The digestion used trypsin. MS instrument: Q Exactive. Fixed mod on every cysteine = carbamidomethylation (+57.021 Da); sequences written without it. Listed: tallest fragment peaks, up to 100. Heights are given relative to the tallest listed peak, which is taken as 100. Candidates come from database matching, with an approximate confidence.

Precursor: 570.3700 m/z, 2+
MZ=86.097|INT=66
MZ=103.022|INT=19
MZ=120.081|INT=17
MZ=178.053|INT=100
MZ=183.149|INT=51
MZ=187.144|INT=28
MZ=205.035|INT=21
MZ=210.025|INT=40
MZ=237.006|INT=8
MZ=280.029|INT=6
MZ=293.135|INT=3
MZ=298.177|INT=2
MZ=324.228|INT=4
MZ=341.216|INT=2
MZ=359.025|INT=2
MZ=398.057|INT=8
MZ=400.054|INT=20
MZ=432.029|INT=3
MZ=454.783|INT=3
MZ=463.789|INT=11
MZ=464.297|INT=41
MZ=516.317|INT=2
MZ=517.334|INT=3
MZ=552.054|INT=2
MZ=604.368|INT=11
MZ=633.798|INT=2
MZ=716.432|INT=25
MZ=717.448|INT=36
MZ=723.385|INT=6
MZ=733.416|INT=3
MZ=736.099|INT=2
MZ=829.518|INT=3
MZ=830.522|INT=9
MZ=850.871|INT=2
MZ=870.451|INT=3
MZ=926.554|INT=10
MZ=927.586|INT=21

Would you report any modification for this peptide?
Modifications to report: none.

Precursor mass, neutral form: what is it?
1138.725 Da, the result of (m/z minus 1.00728) times 2.

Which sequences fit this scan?
VLPLLSTGLVK (prob. 90%)

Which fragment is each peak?
86.097 immonium L/I; 324.228 int LPL; 464.297 y9²⁺; 517.334 y5; 604.368 y6; 717.448 y7; 927.586 y9

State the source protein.
Trifunctional purine biosynthetic protein adenosine-3 (CELE_F38B6.4, Q20143), residues 655 to 665.

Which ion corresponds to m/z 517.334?
The peak at m/z 517.334 is the ion y5, which here means the last 5 residues (TGLVK), charge 1+.

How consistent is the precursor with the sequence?
m/z (calc) = 570.3735; error = -6.2 ppm.

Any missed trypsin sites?
Count: 0.